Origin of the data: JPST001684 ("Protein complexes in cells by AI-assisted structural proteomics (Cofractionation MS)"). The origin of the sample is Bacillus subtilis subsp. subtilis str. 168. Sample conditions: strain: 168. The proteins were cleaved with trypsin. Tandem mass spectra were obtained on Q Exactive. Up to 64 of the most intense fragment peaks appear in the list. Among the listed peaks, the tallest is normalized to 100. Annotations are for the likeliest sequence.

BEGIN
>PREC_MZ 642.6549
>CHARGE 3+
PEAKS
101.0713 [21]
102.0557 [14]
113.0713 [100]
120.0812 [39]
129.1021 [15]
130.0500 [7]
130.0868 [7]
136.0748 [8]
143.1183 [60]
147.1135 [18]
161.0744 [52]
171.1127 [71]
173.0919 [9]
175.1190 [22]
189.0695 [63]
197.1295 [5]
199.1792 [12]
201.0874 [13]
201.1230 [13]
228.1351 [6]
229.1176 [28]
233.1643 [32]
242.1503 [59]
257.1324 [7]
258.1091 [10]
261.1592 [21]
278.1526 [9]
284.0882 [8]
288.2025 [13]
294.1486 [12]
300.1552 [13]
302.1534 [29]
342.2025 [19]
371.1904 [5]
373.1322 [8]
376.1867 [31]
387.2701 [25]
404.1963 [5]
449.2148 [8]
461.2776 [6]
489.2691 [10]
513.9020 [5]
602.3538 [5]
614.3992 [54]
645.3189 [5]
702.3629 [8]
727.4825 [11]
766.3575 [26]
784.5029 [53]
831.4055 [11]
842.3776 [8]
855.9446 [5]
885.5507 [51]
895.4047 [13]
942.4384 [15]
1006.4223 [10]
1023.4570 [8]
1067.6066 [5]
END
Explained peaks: {"y1": 147.1135, "y2": 278.1526, "y7": 766.3575, "y8": 895.4047, "y9": 1023.4570, "b2": 189.0695, "b3": 302.1534, "b4": 449.2148, "y1-H2O": 129.1021, "y1-NH3": 130.0868, "y7-CH4SO": 702.3629, "y8-CH4SO": 831.4055, "y9-NH3": 1006.4223, "a2": 161.0744, "internal-LDL": 342.2025, "internal-IQE": 371.1904, "internal-FLD": 376.1867, "internal-LFLD": 489.2691, "Imm-Q": 101.0713, "Imm-E": 102.0557, "Imm-F": 120.0812}
Putative peptide: GMLFLDLIQEGNM(+15.99)GLMK, toss-up or GMLFLDLIQEGNMGLM(+15.99)K, toss-up